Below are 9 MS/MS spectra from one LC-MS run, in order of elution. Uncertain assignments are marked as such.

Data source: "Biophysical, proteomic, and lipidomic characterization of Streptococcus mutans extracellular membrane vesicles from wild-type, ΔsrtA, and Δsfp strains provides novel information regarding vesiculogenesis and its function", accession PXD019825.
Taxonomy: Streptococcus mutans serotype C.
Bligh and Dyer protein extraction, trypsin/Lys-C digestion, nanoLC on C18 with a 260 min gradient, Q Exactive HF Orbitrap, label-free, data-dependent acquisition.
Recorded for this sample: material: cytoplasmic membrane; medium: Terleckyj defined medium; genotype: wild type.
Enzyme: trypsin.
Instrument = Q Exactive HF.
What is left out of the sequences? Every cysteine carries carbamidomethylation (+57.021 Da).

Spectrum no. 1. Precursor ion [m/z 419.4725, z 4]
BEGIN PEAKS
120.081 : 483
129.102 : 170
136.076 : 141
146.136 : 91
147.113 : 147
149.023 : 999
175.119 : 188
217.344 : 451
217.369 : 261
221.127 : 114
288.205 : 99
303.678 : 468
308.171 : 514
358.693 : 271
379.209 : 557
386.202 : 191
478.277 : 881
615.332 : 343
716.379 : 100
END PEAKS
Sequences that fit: {"KQELNQAFTHVFGR": 0.90}
Mods: none
Theoretical neutral mass: 1673.8638 Da
Bond coverage: 6 of 13
Measured neutral mass: 1673.861 Da
Marked peaks: y1 (175.119) | y3 (379.209) | y4 (478.277) | y5 (615.332) | y5 2+ (308.171) | y6 (716.379) | y6 2+ (358.693) | b3 (386.202) | b2-H2O 2+ (120.081)

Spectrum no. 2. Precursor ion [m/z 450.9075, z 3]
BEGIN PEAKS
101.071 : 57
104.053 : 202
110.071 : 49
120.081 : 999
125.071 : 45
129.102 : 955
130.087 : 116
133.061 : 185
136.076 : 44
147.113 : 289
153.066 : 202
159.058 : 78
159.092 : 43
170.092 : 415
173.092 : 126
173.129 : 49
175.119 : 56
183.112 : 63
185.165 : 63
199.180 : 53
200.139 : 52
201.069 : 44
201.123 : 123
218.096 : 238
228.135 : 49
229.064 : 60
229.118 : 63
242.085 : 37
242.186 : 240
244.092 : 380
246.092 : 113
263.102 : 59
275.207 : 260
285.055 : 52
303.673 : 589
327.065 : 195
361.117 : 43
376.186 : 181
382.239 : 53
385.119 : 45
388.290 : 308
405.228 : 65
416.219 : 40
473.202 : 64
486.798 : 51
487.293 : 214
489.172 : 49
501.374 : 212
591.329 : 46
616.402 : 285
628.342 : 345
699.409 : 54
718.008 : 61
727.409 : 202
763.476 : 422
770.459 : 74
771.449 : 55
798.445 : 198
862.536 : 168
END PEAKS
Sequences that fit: {"NMDQVFDILKK": 0.99}
Mods: none
Theoretical neutral mass: 1349.7013 Da
Bond coverage: 9 of 10
Measured neutral mass: 1349.701 Da
Marked peaks: y1 (147.113) | y2 (275.207) | y3 (388.290) | y4 (501.374) | y5 (616.402) | y6 (763.476) | y6 2+ (382.239) | y7 (862.536) | b2 (246.092) | b3 (361.117) | b4 (489.172) | y1-H2O (129.102) | y1-NH3 (130.087) | y8-H2O 2+ (486.798) | y8-NH3 2+ (487.293) | b2-NH3 (229.064) | a2 (218.096) | internal-QV-CO (200.139) | internal-DI-CO (201.123) | internal-QV (228.135) | internal-DI (229.118) | internal-LK (242.186) | internal-DQ (244.092) | internal-FD (263.102) | internal-FDI (376.186) | immonium Q (101.071) | immonium M (104.053) | immonium F (120.081)

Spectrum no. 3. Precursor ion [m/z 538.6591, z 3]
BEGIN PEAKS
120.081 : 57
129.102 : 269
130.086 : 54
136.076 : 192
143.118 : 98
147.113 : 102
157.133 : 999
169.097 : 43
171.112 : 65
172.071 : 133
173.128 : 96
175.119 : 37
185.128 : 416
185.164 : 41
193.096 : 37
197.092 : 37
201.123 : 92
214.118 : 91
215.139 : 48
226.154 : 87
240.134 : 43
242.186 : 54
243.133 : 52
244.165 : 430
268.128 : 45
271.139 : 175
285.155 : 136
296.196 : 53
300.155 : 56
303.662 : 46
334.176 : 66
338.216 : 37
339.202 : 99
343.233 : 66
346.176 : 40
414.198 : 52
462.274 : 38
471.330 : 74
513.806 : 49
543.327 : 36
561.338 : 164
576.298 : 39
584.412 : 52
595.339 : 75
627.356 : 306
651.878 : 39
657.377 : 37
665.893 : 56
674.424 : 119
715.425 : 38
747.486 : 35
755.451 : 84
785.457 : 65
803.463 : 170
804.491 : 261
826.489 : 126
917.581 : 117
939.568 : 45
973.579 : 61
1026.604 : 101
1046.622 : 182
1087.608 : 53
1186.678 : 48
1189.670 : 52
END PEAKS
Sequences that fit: {"AIVNGIELGYIKVPK": 0.99}
Mods: none
Theoretical neutral mass: 1612.9552 Da
Bond coverage: 10 of 14
Measured neutral mass: 1612.955 Da
Marked peaks: y1 (147.113) | y2 (244.165) | y3 (343.233) | y4 (471.330) | y5 (584.412) | y7 (804.491) | y8 (917.581) | y9 (1046.622) | y12 2+ (665.893) | y13 2+ (715.425) | b2 (185.128) | y1-H2O (129.102) | y1-NH3 (130.086) | y2-H2O (226.154) | y12-NH3 2+ (657.377) | a2 (157.133) | internal-GI-CO (143.118) | internal-GI (171.112) | internal-NG (172.071) | internal-VN (214.118) | internal-IE-CO (215.139) | internal-IK (242.186) | internal-IE (243.133) | internal-VNG (271.139) | internal-NGI (285.155) | internal-GIE (300.155) | internal-LGY (334.176) | internal-NGIE (414.198) | internal-GYIK (462.274) | immonium Y (136.076)
Likely co-fragmented peptide: LSLLYSLAKPLNQR, charge 3, m/z 539.32; its peaks: y1 (175.119) | b2 (201.123) | y5 (627.356) | y6 (755.451) | y7 (826.489) | y8 (939.568) | y9 (1026.604) | y10 (1189.670)

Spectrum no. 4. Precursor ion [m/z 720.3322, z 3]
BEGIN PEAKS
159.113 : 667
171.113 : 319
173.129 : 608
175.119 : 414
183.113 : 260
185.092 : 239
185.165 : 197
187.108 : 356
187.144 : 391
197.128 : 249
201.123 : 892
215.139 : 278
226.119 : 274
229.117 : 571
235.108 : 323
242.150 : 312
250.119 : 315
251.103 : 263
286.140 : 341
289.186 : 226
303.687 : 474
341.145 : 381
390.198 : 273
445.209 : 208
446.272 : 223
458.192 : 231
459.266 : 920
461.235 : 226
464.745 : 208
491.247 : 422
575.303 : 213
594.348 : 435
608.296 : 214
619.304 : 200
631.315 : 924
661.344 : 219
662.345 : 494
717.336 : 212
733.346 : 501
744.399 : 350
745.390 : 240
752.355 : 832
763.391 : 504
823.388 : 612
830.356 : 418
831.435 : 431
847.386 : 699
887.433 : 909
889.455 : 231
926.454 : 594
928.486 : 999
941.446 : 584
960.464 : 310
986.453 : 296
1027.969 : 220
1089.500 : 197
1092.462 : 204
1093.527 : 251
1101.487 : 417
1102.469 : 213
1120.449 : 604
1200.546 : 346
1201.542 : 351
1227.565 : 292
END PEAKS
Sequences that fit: {"IDFSLDSYEELNNQTNEK": 0.90}
Mods: none
Theoretical neutral mass: 2157.9702 Da
Bond coverage: 8 of 17
Measured neutral mass: 2157.975 Da
Marked peaks: y3 (390.198) | y4 (491.247) | y5 (619.304) | y6 (733.346) | y7 (847.386) | y8 (960.464) | y9 (1089.500) | b2 (229.117) | y7-NH3 (830.356) | y10-H2O (1200.546) | y10-NH3 (1201.542) | b4-H2O (445.209) | a2 (201.123)

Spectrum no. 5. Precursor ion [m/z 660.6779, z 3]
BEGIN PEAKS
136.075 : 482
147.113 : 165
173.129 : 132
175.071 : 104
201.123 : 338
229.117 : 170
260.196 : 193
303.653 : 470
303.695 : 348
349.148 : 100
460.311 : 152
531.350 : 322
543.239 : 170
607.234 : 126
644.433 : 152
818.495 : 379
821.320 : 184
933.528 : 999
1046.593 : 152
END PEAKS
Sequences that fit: {"YGQEEVDLIDSSIASILK": 0.99}
Mods: none
Theoretical neutral mass: 1979.0099 Da
Bond coverage: 11 of 17
Measured neutral mass: 1979.012 Da
Marked peaks: y1 (147.113) | y2 (260.196) | y4 (460.311) | y5 (531.350) | y6 (644.433) | y8 (818.495) | y9 (933.528) | y10 (1046.593) | b3 (349.148) | b5 (607.234) | b7 (821.320) | internal-SI-CO (173.129) | internal-SS (175.071) | internal-SI (201.123) | internal-EV (229.117) | immonium Y (136.075)

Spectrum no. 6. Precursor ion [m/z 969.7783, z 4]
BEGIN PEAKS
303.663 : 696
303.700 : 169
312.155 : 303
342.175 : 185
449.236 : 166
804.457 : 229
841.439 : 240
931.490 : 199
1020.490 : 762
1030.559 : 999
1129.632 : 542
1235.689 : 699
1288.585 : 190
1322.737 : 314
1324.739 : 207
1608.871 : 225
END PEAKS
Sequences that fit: {"KLAENLDFVVETVVNQVGVNVNTASPALLSHVSGLNK": 0.60, "something else": 0.40}
Measured neutral mass: 3875.084 Da
Marked peaks: y8 (841.439) | y12 (1235.689) | y13 (1322.737) | y16 (1608.871) | b8 (931.490) | b9 (1030.559) | b10 (1129.632) | internal-VNQ (342.175)

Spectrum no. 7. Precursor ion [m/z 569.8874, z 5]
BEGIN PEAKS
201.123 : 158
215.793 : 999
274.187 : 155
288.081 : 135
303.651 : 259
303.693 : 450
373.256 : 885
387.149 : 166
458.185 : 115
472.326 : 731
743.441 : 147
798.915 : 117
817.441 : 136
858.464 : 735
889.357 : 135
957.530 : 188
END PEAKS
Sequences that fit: {"VFNSEEEAIEAVLNDDIVDGDVVVVR": 0.60, "something else": 0.40}
Measured neutral mass: 2844.401 Da
Marked peaks: y2 (274.187) | y3 (373.256) | y4 (472.326) | y7 (743.441) | y8 (858.464) | y9 (957.530) | b8-NH3 (889.357) | internal-DGD (288.081) | internal-VDGD (387.149) | internal-LNDD (458.185)

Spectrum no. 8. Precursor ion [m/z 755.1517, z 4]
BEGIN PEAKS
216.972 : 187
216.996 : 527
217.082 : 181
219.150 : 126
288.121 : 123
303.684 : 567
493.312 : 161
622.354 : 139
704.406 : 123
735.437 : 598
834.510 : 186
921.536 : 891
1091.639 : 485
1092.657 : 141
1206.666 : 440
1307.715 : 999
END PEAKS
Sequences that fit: {"GETDTEIAVHLIGQFVTDGLSVLEAFKK": 0.90}
Mods: none
Theoretical neutral mass: 3016.5757 Da
Bond coverage: 9 of 27
Measured neutral mass: 3016.578 Da
Marked peaks: y4 (493.312) | y5 (622.354) | y6 (735.437) | y7 (834.510) | y8 (921.536) | y10 (1091.639) | y11 (1206.666) | y12 (1307.715) | b3 (288.121) | internal-TD (217.082)

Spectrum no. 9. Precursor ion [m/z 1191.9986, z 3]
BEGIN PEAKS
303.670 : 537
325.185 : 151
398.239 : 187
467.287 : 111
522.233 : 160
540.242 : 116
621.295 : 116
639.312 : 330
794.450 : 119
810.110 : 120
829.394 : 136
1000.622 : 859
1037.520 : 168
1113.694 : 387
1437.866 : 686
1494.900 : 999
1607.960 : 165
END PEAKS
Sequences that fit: {"ENPQAVIDAVAETELITTAIGPNILPFIAQLIAK": 0.60, "something else": 0.40}
Measured neutral mass: 3572.974 Da
Marked peaks: y9 (1000.622) | y10 (1113.694) | y13 (1437.866) | y14 (1494.900) | y15 (1607.960) | b5 (540.242) | b6 (639.312) | b10 (1037.520) | b5-H2O (522.233) | b6-H2O (621.295) | internal-PNI (325.185)